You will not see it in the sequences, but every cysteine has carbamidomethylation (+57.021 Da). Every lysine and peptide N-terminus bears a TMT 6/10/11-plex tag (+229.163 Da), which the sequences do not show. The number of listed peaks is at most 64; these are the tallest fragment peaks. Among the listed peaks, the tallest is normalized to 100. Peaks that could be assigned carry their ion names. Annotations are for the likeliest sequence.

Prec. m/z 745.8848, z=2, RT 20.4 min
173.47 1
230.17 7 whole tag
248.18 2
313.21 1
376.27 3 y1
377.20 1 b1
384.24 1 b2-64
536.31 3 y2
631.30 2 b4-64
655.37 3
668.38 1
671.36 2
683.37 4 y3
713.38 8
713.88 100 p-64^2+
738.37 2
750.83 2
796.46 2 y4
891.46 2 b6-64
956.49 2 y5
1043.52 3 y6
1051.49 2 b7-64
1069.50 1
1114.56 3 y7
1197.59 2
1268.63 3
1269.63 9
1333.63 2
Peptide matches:
1. M(ox)ASCIFCK: highly likely, 90%
Modifications: oxidation on M1; Calculated mass: 1489.7497 Da; Precursor error: +3.6 ppm; Intensity explained: 77%; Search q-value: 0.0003; Source protein: Adenosine 5'-monophosphoramidase HNT1 (CTHT_0017560, G0S2K6); Location: 1-8; Residues the ladder does not order: none

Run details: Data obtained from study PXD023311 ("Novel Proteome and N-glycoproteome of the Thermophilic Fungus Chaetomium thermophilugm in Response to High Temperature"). Sample source (organism): Thermochaetoides thermophila. The sample: strain: CGMCC 3.17990; material: mycelium; medium: CCM medium; time: 3 days growth; temperature: 30, 50 and 55 °C mixed in one TMT set; fraction: 4. The digesting enzyme was trypsin. Measured on Q Exactive Plus (HCD).